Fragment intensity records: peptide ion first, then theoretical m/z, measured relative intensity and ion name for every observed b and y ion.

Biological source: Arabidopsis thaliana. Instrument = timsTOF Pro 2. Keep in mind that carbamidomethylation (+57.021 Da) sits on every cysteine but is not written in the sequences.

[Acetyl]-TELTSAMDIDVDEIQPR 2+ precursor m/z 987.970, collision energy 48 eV
272.172 74 y2
386.192 60 b3
400.230 36 y3
487.240 100 b4
513.314 23 y4
574.272 80 b5
642.357 32 y5
645.309 63 b6
757.384 56 y6
856.452 35 y7
971.479 44 y8
1004.461 41 b9
1084.563 41 y9
1199.590 82 y10
1330.631 12 y11
1401.668 28 y12
1488.700 19 y13

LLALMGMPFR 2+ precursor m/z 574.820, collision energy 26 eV
227.175 44 b2
298.213 89 b3
411.297 32 b4
550.281 100 y4
599.359 51 b6
607.302 76 y5
738.343 42 y6
851.427 95 y7
922.464 42 y8

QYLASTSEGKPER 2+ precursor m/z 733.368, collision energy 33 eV
292.129 59 b2
401.214 89 y3
802.405 59 y7
903.453 75 y8
990.485 41 y9
1061.522 86 y10
1174.606 100 y11

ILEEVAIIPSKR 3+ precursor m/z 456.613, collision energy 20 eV
390.246 72 y3
487.299 55 y4
571.332 78 y10^2+
600.383 53 y5
627.874 56 y11^2+
655.366 44 b6
713.467 55 y6
768.450 55 b7
784.504 100 y7
1012.615 31 y9

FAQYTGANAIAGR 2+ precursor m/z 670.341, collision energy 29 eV
303.178 43 y3
347.171 23 b3
416.262 46 y4
487.299 33 y5
510.235 24 b4
601.342 45 y6
611.282 32 b5
668.304 29 b6
672.379 71 y7
729.400 86 y8
739.341 32 b7
830.448 100 y9
924.421 17 b9
993.511 60 y10
1037.505 17 b10
1108.542 8 b11
1121.570 13 y11

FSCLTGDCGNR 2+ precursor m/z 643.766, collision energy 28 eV
395.138 10 b3
609.270 79 b5
621.241 75 y5
678.262 100 y6
779.310 46 y7
781.319 64 b7
892.394 42 y8
1052.425 43 y9
1139.457 70 y10

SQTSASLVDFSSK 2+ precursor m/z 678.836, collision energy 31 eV
468.245 66 y4
583.272 40 y5
675.331 51 b7
682.341 26 y6
795.425 5 y7
882.457 23 y8
953.494 30 y9
1040.526 44 y10
1141.573 100 y11

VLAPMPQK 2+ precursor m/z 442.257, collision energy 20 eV
284.197 28 b3
372.224 34 y3
503.265 54 y4
600.317 55 y5
671.354 100 y6
784.439 72 y7

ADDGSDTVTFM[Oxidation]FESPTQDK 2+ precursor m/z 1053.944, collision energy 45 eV
446.152 14 b5
561.179 39 b6
588.299 22 y5
662.226 24 b7
675.331 100 y6
761.295 50 b8
804.373 46 y7
862.342 26 b9
951.442 26 y8
1009.411 53 b10
1098.477 40 y9
1156.446 38 b11
1245.546 29 y10
1303.515 13 b12
1346.593 10 y11
1445.662 9 y12
1546.709 33 y13
1661.736 42 y14

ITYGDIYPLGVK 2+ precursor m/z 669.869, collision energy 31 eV
513.340 85 y5
550.251 58 b5
676.403 100 y6
961.535 74 y9
1124.599 67 y10
1225.646 59 y11

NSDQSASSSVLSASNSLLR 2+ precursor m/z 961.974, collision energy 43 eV
445.168 41 b4
488.319 13 y4
532.200 33 b5
603.237 68 b6
690.269 100 b7
760.431 33 y7
847.463 10 y8
960.547 43 y9
1059.616 25 y10
1076.485 48 b11
1146.648 39 y11
1233.680 42 y12
1320.712 21 y13